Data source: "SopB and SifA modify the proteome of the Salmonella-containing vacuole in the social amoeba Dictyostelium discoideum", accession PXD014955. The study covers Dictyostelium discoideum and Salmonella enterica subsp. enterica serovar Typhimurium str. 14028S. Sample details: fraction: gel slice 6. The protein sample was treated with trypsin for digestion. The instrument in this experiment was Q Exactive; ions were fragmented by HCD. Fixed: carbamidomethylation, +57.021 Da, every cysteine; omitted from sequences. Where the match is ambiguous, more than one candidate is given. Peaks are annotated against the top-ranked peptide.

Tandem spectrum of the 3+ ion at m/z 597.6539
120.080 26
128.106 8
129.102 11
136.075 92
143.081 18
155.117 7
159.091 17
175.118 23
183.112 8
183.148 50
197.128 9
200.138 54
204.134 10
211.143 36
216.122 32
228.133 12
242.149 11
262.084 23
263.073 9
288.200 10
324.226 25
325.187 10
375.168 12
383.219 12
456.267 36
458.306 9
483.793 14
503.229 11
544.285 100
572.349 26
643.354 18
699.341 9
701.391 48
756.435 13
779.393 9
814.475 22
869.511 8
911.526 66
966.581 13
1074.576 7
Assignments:
immonium Y 136.075
y1 175.118
PL-CO internal 183.148
PL internal 211.143
LQ internal 242.149
b2 262.084
y2 288.200
b3 375.168
y8^2 456.267
y4 458.306
b4 503.229
y5 572.349
b6-H2O 699.341
y6 701.391
y13-H2O^2 756.435
y7 814.475
y8 911.526
First choice: (carb)-SMLQITYPLENGIIR
How sure: favoured